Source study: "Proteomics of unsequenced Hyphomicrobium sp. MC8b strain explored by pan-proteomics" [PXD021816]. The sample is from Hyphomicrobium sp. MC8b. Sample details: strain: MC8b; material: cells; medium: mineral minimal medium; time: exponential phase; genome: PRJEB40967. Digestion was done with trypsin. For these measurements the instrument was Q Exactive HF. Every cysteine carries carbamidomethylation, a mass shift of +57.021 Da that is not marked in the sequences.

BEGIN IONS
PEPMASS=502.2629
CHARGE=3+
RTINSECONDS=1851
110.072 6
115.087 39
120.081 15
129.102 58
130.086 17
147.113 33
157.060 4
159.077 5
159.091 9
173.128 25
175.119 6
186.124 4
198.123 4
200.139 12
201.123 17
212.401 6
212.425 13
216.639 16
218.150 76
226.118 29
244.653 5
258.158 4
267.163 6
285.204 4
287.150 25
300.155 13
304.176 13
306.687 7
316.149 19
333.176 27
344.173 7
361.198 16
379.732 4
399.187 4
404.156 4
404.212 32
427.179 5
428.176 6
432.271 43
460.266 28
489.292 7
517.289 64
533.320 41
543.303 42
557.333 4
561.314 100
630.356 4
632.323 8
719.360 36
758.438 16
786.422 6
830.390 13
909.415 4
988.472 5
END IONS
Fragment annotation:
- imm F, 120.081
- y1-H2O+, 129.102
- y1-NH3+, 130.086
- y1+, 147.113
- internal PQ-CO, 198.123
- y2-H2O+, 200.139
- y2-NH3+, 201.123
- y2+, 218.150
- internal PQ, 226.118
- b2-NH3+, 287.150
- internal DIA, 300.155
- b2+, 304.176
- y3-NH3+, 316.149
- y3+, 333.176
- b3-NH3+, 344.173
- b3+, 361.198
- y4+, 404.212
- internal PQSD, 428.176
- a4+, 432.271
- b4+, 460.266
- y5+, 517.289
- a5+, 533.320
- b5-H2O+, 543.303
- b5+, 561.314
- y6+, 632.323
- y7+, 719.360
- b7+, 786.422
- y8-NH3+, 830.390
- b9+, 988.472
Candidate: FRGVTPQSDIADAK (0.99)
Calculated mass: 1503.7682 Da
Mass error: -0.9 ppm
Cleavages seen: 11 of 13
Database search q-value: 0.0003
Neutral mass: 1503.767 Da
Residues whose order the peaks leave open: F1-R2, P6-Q7